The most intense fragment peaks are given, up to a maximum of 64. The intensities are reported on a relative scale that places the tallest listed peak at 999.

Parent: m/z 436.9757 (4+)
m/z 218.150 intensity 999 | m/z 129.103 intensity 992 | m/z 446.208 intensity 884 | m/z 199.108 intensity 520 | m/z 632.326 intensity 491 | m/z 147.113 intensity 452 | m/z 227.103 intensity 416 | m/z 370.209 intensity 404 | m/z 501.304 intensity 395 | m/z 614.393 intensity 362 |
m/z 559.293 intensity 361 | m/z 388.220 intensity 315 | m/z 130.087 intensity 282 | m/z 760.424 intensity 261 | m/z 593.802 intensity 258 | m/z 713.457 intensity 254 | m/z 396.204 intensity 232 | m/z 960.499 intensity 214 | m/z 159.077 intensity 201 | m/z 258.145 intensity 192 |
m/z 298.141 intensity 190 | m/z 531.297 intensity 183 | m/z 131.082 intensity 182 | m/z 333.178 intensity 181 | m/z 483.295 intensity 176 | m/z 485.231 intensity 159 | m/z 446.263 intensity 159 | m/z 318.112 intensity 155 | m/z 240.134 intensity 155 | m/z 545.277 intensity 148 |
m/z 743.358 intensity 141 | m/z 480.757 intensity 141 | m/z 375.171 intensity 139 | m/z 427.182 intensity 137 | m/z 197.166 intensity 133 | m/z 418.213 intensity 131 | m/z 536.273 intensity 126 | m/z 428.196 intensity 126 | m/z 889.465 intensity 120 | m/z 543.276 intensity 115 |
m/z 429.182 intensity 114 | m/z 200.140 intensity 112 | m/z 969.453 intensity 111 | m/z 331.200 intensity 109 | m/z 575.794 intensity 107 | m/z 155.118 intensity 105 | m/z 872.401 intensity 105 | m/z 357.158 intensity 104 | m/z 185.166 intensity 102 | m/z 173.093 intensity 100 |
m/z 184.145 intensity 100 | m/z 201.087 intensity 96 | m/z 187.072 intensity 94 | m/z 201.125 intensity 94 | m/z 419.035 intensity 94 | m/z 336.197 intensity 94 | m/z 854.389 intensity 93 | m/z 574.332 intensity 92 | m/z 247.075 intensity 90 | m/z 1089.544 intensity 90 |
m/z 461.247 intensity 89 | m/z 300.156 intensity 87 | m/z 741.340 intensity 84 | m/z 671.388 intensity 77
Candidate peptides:
* KMDALPEAEKGEIDAK (very strong)
Mods: none; Elemental formula: C74H125N19O27S; Monoisotopic mass: 1743.8713 Da; Explained intensity: 71%; Backbone bonds with an ion: 12 of 15; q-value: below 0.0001; Source protein: Small ribosomal subunit protein uS10m (RSM10, Q4IJK2); Residues: 182-197
Annotation: 147.113 = y1; 218.150 = y2; 333.178 = y3; 446.263 = y4; 632.326 = y6; 760.424 = y7; 889.465 = y8; 960.499 = y9; 480.757 = y9^2+; 1089.544 = y10; 545.277 = y10^2+; 593.802 = y11^2+; 396.204 = y11^3+; 375.171 = b3; 446.208 = b4; 559.293 = b5; 129.103 = y1-18; 130.087 = y1-17; 200.140 = y2-18; 201.125 = y2-17; 536.273 = y10-18^2+; 357.158 = b3-18; 428.196 = b4-18; 429.182 = b4-17; 418.213 = a4; 531.297 = a5; 159.077 = internal DA-28; 173.093 = internal EA-28; 187.072 = internal DA; 199.108 = internal PE-28; 201.087 = internal EA; 227.103 = internal PE; 240.134 = internal EK-18; 247.075 = internal MD; 258.145 = internal EK; 298.141 = internal PEA; 300.156 = internal DAL; 318.112 = internal MDA; 427.182 = internal PEAE

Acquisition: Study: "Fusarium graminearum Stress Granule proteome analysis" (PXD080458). Organism: Fusarium graminearum. Sample conditions: extract: stress granule-enriched fraction. Cleavage enzyme: trypsin. The instrument was Q Exactive.